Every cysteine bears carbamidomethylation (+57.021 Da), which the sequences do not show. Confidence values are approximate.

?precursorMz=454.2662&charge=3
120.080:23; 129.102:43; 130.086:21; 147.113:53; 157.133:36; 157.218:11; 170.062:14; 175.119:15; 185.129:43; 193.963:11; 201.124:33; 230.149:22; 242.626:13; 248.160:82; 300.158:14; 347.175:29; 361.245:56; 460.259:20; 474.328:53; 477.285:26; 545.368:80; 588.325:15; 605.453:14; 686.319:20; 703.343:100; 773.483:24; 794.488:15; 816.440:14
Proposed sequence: KAM[Oxidation]LQDIAILTK (99%)
Mods: oxidation on M3
Molecular formula: C60H109N15O18S
Calculated monoisotopic mass: 1359.7796 Da
Precursor mass error: -2.1 ppm
Intensity explained: 81%
Bond coverage: 9 of 11
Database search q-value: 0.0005
From protein: Chaperonin GroEL (groEL, Q5ZXP3)
Taxon: Legionella pneumophila
Order not shown by the fragments: K1-M3
Assigned peaks: 703.343 b_6; 248.160 y_2; 545.368 y_5; 361.245 y_3; 147.113 y_1; 474.328 y_4; 129.102 y_1-18; 185.129 internal IA; 157.133 internal IA-28; 347.175 b_3; 773.483 y_7; 230.149 y_2-18; 130.086 y_1-17; 686.319 b_6-17; 460.259 b_4; 588.325 b_5; 816.440 b_7; 300.158 internal DIA

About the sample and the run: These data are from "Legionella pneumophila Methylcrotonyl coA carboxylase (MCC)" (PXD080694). Species listed for the study: Legionella pneumophila subsp. pneumophila and Legionella pneumophila subsp. pneumophila str. Philadelphia 1. Endogenous methylcrotonyl-CoA carboxylase from Legionella pneumophila was purified by affinity chromatography and resolved by SDS-PAGE. Excised gel bands were analysed by mass spectrometry to confirm the protein components identified in the cryo-EM structure. The sample: strain: Philadelphia 1 (ATCC 33152); extract: StrepXT affinity purification, SDS-PAGE gel band. Enzyme: trypsin. Which instrument? Orbitrap Exploris 240.